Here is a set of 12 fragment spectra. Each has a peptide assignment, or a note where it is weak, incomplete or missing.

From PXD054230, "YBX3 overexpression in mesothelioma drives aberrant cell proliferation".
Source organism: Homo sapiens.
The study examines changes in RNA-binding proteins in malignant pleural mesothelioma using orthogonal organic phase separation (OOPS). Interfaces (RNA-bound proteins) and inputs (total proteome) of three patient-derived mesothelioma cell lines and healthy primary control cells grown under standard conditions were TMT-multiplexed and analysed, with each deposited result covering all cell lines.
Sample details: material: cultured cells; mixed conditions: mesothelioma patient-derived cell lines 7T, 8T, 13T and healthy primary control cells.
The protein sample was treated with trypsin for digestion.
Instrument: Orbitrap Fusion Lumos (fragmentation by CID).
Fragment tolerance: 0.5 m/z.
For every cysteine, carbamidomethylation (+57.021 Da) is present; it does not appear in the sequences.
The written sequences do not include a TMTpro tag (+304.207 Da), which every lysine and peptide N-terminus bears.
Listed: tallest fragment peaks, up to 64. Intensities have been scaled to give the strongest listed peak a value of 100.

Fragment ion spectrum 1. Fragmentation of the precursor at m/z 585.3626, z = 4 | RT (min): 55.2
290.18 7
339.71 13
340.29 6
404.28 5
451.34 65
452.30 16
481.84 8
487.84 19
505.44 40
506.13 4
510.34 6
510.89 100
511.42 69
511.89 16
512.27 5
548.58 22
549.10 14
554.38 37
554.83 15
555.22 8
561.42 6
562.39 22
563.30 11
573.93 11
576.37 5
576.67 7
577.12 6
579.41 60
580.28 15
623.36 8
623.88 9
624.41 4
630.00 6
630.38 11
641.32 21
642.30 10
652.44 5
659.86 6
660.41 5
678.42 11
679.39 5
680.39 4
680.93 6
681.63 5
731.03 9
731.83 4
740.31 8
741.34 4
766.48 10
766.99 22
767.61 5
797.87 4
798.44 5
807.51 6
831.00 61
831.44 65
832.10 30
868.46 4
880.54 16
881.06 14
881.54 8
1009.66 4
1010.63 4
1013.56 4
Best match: VLAKPQNTAEVQK
Probability: 99%
Alternatives: nothing close
Formula: C86[13C]21H183N21[15N]6O29 | Explained intensity: 44%
Fragment annotation:
y3 2+	339.71
y1	451.34
y1 M+1	452.30
b4 2+	510.89
y2-H2O	561.42
y2-NH3	562.39
y2-NH3 M+1	563.30
y2	579.41
y2 M+1	580.28
b6 2+	623.88
y9 2+	659.86
y3	678.42
y3 M+1	679.39
b8 2+	731.03
b9 2+	766.48
y4	807.51
b10 2+	831.44
b11 2+	880.54

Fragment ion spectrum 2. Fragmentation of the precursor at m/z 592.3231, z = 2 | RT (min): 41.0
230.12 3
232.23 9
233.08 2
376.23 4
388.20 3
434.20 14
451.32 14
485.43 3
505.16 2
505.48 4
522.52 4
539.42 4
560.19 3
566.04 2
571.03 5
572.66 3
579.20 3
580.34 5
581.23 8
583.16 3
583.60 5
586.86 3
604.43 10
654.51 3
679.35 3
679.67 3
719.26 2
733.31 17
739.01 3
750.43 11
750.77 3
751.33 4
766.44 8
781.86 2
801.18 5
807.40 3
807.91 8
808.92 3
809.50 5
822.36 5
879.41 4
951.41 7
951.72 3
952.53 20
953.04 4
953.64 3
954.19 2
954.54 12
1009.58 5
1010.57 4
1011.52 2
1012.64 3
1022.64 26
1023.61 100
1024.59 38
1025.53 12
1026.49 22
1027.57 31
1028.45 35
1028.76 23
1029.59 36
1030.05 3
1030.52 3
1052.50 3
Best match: GGAYIGEGR
Probability: 55%
Alternatives: something unlisted (45%)
Fragment annotation:
y2	232.23
b5	766.44
y8	822.36
b7	952.53
b8	1009.58
b8 M+1	1010.57

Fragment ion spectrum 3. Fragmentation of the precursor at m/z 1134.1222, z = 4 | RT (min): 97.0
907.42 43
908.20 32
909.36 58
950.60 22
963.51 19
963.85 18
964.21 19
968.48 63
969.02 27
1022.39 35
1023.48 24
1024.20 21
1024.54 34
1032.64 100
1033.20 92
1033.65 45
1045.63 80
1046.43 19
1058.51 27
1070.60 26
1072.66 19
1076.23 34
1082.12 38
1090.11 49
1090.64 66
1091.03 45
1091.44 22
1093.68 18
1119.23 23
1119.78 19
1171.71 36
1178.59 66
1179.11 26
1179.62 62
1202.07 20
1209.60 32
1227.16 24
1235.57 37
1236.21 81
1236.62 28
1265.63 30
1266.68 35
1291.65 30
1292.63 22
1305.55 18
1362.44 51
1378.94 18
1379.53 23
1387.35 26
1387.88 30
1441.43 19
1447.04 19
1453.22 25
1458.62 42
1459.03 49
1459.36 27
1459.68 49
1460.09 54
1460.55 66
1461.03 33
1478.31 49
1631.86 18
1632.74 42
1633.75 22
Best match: ANLEAFTVDKDITLTNDKPATAIGVIGNFTDAER
Probability: 90%
Alternatives: nothing close
Formula: C182[13C]21H329N45[15N]6O64 | Explained intensity: 28%
Fragment annotation:
y8	909.36
b6	950.60
b12 2+	963.51
b18 3+	968.48
y9	1022.39
y9 M+1	1023.48
y17 2+	1032.64
b14 2+	1070.60
y18 2+	1090.11
y11	1178.59
b17 2+	1235.57
b9	1265.63
y12	1291.65
y12 M+1	1292.63
y13	1362.44
y16	1631.86

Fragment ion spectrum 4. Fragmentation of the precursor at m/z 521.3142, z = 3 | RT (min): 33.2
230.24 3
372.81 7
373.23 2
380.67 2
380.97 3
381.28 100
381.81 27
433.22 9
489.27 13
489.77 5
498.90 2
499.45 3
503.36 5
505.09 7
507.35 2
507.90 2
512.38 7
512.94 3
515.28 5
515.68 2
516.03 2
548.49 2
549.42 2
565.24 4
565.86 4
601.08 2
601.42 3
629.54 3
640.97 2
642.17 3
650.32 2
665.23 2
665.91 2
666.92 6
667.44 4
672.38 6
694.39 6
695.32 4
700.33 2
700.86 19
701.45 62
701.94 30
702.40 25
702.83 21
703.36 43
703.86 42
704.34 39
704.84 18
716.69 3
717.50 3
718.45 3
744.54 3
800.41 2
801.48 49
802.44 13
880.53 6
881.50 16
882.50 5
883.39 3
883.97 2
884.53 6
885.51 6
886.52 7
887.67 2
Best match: GAPAAEPGKR
Probability: 95%
Alternatives: nothing close
Formula: C56[13C]14H118N16[15N]4O19 | Explained intensity: 28%
Fragment annotation:
y4 2+	381.28
b2	433.22
b3-H2O	512.38
b4	601.42
b5	672.38
b9 2+	694.39
b6	801.48
b6 M+1	802.44

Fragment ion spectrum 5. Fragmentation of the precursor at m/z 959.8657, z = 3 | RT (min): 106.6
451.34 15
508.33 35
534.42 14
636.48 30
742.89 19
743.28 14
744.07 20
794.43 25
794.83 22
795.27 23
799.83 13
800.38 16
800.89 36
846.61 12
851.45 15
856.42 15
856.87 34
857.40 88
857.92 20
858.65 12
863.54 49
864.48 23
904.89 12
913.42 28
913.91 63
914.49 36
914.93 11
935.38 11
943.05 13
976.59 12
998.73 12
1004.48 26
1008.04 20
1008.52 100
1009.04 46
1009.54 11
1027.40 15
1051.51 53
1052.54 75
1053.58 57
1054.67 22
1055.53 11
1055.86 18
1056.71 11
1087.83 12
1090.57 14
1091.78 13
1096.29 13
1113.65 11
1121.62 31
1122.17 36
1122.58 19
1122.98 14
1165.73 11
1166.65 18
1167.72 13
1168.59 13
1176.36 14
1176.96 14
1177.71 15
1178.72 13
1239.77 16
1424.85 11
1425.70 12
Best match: TYIVEETVGQYLSNINLQGK
Probability: 90%
Alternatives: nothing close
Formula: C117[13C]14H211N27[15N]4O40 | Explained intensity: 27%
Fragment annotation:
y1	451.34
y2	508.33
y3	636.48
b11 2+	794.43
b12 2+	851.45
y5	863.54
y5 M+1	864.48
y6	976.59
b15 2+	1008.52
y7	1090.57
b17 2+	1121.62
y8	1177.71
y8 M+1	1178.72
b8	1239.77
b10	1424.85
b10 M+1	1425.70

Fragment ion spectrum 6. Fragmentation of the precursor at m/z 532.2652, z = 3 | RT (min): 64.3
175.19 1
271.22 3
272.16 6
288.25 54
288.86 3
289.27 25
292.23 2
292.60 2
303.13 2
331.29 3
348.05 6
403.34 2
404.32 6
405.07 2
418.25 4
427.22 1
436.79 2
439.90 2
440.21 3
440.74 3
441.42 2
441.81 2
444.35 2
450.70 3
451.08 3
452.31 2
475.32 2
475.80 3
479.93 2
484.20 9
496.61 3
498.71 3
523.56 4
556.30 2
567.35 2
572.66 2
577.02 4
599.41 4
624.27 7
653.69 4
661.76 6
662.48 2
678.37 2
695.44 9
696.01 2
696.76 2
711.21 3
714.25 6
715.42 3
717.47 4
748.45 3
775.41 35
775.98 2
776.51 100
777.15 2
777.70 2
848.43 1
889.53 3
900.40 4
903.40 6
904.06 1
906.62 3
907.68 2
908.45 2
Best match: VYQWDDPDPR
Probability: 90%
Alternatives: nothing close
Formula: C66[13C]7H104N16[15N]2O22 | Explained intensity: 14%
Fragment annotation:
y2	272.16
b1	404.32
y7 2+	450.70
y4	484.20
b6 2+	556.30
b2	567.35
y5	599.41
b3	695.44
y6	714.25
y6 M+1	715.42
y7	900.40

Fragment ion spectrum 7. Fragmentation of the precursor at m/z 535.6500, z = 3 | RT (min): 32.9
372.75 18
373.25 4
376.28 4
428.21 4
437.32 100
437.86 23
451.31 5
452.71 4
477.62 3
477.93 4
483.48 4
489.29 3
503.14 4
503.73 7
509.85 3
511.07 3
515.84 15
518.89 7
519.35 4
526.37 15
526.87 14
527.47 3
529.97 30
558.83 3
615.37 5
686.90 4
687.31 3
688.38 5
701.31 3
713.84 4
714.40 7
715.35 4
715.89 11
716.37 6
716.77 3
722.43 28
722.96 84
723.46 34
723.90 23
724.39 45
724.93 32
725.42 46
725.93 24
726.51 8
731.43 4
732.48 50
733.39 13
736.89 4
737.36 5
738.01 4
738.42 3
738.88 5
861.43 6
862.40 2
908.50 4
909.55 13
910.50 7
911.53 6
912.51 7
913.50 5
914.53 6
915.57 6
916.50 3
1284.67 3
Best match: AIAGDEHKR
Probability: 95%
Alternatives: nothing close
Formula: C57[13C]14H119N17[15N]4O20 | Explained intensity: 30%
Fragment annotation:
y3 2+	372.75
b1	376.28
y4 2+	437.32
b2	489.29
prec-H2O 3+	529.97
y7 2+	558.83
y8 2+	615.37
b8 2+	715.89
b5	732.48
b5 M+1	733.39
b6	861.43
b6 M+1	862.40

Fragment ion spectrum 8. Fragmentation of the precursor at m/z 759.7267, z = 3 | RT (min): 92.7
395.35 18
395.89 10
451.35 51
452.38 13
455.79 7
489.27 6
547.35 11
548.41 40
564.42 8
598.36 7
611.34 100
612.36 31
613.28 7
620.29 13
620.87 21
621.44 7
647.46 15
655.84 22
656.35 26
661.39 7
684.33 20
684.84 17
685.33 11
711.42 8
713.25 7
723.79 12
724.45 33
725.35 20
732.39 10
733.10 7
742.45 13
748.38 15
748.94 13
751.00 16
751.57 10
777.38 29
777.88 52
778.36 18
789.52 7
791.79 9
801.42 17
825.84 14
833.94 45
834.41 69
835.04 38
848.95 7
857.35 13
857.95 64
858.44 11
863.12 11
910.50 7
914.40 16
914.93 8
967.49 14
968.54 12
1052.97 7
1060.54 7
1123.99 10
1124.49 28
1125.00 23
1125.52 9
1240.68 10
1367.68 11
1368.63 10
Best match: SEVEEVDFAGWLCK
Probability: 99%
Alternatives: nothing close
Formula: C90[13C]14H159N19[15N]4O31S | Explained intensity: 39%
Fragment annotation:
y1	451.35
y1 M+1	452.38
y4 2+	455.79
b6 2+	489.27
y2	611.34
y2 M+1	612.36
b3 or b8 2+	620.29
b9 2+	655.84
b10 2+	684.33
y3	724.45
y3 M+1	725.35
b11 2+	777.38
b12 2+	834.41
y4	910.50
b13 2+	914.40
y5	967.49
b10	1367.68
b10 M+1	1368.63

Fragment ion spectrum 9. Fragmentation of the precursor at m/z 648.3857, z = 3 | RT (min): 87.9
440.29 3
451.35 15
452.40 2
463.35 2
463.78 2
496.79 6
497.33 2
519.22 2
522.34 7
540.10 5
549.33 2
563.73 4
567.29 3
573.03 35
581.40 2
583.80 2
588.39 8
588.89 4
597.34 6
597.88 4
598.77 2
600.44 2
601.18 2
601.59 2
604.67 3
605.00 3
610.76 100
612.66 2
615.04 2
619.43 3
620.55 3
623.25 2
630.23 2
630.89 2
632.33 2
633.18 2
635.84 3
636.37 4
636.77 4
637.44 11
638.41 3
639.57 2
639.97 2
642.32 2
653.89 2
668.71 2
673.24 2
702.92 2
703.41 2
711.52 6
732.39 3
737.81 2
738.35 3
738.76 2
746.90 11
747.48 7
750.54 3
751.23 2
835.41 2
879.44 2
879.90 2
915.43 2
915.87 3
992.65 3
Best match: NSILFLNSLDAK
Probability: 90%
Alternatives: nothing close
Formula: C76[13C]14H149N17[15N]4O25 | Explained intensity: 18%
Fragment annotation:
y1	451.35
y1 M+1	452.40
y2	522.34
b8-H2O 2+	588.39
y3	637.44
y3 M+1	638.41
b11 2+	746.90
y4	750.54
b6	992.65

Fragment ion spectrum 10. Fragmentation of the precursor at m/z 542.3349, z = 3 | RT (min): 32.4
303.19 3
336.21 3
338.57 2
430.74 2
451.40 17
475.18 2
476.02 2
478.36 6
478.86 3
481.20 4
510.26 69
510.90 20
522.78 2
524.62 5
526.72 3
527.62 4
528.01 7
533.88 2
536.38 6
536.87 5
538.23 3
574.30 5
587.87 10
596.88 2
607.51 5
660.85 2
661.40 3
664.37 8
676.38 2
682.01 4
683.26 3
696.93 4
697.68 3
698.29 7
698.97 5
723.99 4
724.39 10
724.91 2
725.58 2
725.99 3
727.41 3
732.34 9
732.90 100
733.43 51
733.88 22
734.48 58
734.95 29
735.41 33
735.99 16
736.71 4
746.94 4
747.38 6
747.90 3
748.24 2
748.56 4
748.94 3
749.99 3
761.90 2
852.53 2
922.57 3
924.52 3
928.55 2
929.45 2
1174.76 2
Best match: LRQASTNVK
Probability: 70%
Alternatives: something unlisted (30%)
Fragment annotation:
b5 2+	430.74
y1	451.40
b6 2+	481.20
b7 2+	538.23
b2	574.30
b8 2+	587.87
y3	664.37
y5	852.53
b8	1174.76

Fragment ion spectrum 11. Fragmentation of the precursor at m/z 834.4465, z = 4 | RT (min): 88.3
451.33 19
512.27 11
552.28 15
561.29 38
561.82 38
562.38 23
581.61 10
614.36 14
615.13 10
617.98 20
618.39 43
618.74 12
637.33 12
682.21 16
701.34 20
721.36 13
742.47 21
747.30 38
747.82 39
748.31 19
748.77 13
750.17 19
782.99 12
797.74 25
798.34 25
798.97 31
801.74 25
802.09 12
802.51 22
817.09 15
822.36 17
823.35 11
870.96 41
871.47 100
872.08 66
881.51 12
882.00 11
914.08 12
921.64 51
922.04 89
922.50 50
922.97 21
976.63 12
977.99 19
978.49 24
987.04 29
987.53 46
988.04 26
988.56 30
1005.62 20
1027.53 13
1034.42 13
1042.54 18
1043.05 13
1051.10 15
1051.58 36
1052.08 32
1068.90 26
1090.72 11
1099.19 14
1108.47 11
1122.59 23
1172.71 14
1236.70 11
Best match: GSGSAGWDVIQMTPQEIAVNLRPGDK
Probability: 90%
Alternatives: nothing close
Formula: C133[13C]14H238N36[15N]4O45S | Explained intensity: 17%
Fragment annotation:
y1	451.33
y16 3+	701.34
b6	721.36
y13 2+	871.47
y14 2+	921.64
y15 2+	987.53
y16 2+	1051.10

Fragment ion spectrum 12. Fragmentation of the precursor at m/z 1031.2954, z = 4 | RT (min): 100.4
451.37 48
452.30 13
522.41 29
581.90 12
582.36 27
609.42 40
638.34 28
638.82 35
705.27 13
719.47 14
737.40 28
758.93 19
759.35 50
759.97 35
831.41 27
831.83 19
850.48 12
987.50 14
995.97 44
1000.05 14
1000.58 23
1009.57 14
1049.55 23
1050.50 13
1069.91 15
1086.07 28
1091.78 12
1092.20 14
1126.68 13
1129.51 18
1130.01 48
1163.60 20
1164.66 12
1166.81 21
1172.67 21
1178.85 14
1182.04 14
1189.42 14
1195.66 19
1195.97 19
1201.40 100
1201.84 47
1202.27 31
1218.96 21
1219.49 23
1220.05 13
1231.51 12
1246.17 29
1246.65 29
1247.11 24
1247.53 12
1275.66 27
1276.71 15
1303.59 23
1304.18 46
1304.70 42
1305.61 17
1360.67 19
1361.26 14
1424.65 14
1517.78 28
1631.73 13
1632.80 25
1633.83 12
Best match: DDVAQTDLLQIDPNFGSKEDFDSLLQSAK
Probability: 99%
Alternatives: nothing close
Formula: C163[13C]21H292N38[15N]6O61 | Explained intensity: 29%
Fragment annotation:
y1	451.37
y1 M+1	452.30
y2	522.41
y3	609.42
y4-H2O	719.47
y4	737.40
y17 3+	831.41
y5	850.48
b15 2+	995.97
b7	1049.55
b7 M+1	1050.50
y17 2+	1246.17
b9	1275.66
b9 M+1	1276.71
y18 2+	1304.18
y19 2+	1360.67
b12	1631.73